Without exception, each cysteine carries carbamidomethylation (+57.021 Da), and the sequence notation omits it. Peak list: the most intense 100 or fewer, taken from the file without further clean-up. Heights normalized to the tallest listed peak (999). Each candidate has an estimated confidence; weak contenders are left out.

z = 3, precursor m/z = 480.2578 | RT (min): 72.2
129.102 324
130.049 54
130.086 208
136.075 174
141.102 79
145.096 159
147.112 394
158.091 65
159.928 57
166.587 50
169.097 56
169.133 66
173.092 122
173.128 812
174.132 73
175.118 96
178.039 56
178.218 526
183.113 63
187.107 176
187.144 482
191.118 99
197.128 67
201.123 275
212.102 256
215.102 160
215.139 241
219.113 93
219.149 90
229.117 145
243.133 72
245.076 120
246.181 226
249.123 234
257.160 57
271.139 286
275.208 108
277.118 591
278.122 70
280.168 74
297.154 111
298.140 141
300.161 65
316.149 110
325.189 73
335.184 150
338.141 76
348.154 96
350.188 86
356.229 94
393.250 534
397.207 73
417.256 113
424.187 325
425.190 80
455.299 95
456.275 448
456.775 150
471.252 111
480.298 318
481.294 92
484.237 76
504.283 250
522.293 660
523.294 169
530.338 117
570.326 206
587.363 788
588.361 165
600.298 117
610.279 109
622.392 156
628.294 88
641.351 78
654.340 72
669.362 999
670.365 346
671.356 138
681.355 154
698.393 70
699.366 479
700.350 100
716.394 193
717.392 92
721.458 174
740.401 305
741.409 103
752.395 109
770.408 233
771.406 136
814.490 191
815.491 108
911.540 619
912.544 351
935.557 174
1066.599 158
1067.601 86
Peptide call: VK(+114.04)LDEAFEFVK
ID confidence: 0.99
Modifications: a diglycine remnant of ubiquitin on K2; Formula: C67H103N15O20; Calculated monoisotopic mass: 1437.7504 Da; Mass error: +0.8 ppm; Matched intensity: 37%; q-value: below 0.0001; Protein: Dual specificity protein phosphatase 1 (DUSP1, P28562); Taxon: Homo sapiens; Stretches of unproven order: V1-L3
Peak assignments:
mz,ion
147.11,y1
246.18,y2
393.25,y3
197.13,y3++
522.29,y4
669.36,y5
335.18,y5++
740.40,y6
455.30,b3
570.33,b4
699.37,b5
350.19,b5++
770.41,b6
129.10,y1-H2O
130.09,y1-NH3
504.28,y4-H2O
325.19,b2-NH3
219.15,b3-H2O++
681.36,b5-H2O
752.40,b6-H2O
348.15,internal-EAF
424.19,internal-FEF
600.30,internal-K(+114.04)LDE
425.19,internal-FEF iso1
523.29,y4 iso1
670.37,y5 iso1
741.41,y6 iso1
771.41,b6 iso1

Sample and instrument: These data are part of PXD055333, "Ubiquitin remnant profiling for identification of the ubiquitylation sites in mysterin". The sample was sourced from Homo sapiens. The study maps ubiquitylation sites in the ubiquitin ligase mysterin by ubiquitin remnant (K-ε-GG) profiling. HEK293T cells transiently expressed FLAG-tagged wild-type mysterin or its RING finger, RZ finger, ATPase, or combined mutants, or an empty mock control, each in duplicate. The sample: strain: HEK293T; material: cells; genotype: mysterin RING finger mutant (H4014N) overexpression; extract: K-ε-GG ubiquitin remnant peptide enrichment. Protease used: trypsin. MS2 spectra: HCD, acquired on Orbitrap Fusion Lumos.